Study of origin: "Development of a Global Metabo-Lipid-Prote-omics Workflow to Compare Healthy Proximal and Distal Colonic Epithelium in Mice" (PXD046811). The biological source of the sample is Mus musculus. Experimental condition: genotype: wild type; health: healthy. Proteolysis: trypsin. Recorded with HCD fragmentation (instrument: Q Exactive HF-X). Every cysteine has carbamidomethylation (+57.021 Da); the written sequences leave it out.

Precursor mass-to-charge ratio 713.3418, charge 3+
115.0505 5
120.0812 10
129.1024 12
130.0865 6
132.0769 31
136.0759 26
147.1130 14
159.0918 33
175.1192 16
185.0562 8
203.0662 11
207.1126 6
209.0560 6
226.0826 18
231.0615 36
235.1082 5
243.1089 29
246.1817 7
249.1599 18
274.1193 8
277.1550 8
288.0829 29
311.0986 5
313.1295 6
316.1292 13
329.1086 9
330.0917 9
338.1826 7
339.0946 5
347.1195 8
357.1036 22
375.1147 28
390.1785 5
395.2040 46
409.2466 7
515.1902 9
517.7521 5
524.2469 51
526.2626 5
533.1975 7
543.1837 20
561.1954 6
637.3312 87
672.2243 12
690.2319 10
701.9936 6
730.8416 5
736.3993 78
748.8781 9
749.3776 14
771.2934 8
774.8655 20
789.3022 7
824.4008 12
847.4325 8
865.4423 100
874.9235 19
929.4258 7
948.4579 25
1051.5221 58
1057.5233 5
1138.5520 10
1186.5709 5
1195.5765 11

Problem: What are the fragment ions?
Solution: 243.1089 = b2, 136.0759 = imm. Y, 948.4579 = y15++, 774.8655 = y12++, 874.9235 = y14++, 226.0826 = b2-NH3, 147.1130 = y1, 129.1024 = y1-H2O, 824.4008 = y13++, 120.0812 = imm. F, 929.4258 = y7, 246.1817 = y2, 409.2466 = y3, 130.0865 = y1-NH3, 390.1785 = b3, 1186.5709 = y9, 1057.5233 = y8

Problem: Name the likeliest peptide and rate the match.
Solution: NQFTVAQYEKFEEDYVK (secure)